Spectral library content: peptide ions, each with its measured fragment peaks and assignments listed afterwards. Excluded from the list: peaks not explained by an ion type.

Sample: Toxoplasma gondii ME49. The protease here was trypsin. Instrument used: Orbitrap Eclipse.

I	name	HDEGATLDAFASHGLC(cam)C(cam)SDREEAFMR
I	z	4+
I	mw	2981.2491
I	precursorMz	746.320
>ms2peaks
815.844=10000 (y13 2+)
927.890=9810 (y15 2+)
110.071=8901 (Imm-H)
963.408=8813 (y16 2+)
884.373=7549 (y14 2+)
910.390=5859 (b9)
120.080=4917 (Imm-F)
253.093=4521 (b2)
1129.977=4380 (y19 2+)
1036.944=4241 (y17 2+)
839.356=3926 (b8)
589.920=3557 (y14 3+)
1072.468=3215 (y18 2+)
469.732=2472 (y7 2+)
611.243=2402 (b6)
618.926=2375 (y15 3+)
510.194=2051 (b5)
175.119=1937 (y1)
787.342=1888 (y12 2+)
742.069=1868 (prec-NH3 4+)
593.230=1844 (b6-H2O)
954.899=1831 (y16-NH3 2+)
1186.517=1805 (y20 2+)
420.182=1786 (b8 2+)
730.794=1765 (y11 2+)
524.266=1764 (y4)
919.379=1620 (y15-NH3 2+)
302.097=1444 (int(DEG))
949.077=1440 (y25 3+)
1197.520=1377 (b12-H2O)
1237.040=1350 (y21 2+)
715.647=1348 (y18 3+ isotope)
1121.474=1290 (y19-NH3 2+)
741.819=1283 (prec-H2O 4+)
159.076=1246 (int(AS))
187.072=1243 (int(EG))
691.625=1209 (y17 3+)
455.700=1205 (b9 2+)
753.652=1154 (y19 3+)
938.452=1140 (y7)
1057.463=1138 (b10)
225.099=1112 (a2)
867.716=1085 (y23 3+)
330.166=1085 (int(TLD))
875.859=1080 (y14-NH3 2+)
642.611=994 (y16 3+)
724.325=994 (b7)
364.126=987 (b3-H2O)
821.354=969 (b8-H2O)
782.351=961 (y6)
825.031=958 (y21 3+)
382.136=956 (b3)
715.310=924 (y18 3+)
245.076=914 (int(DE))
//
Confidence in the match: 99%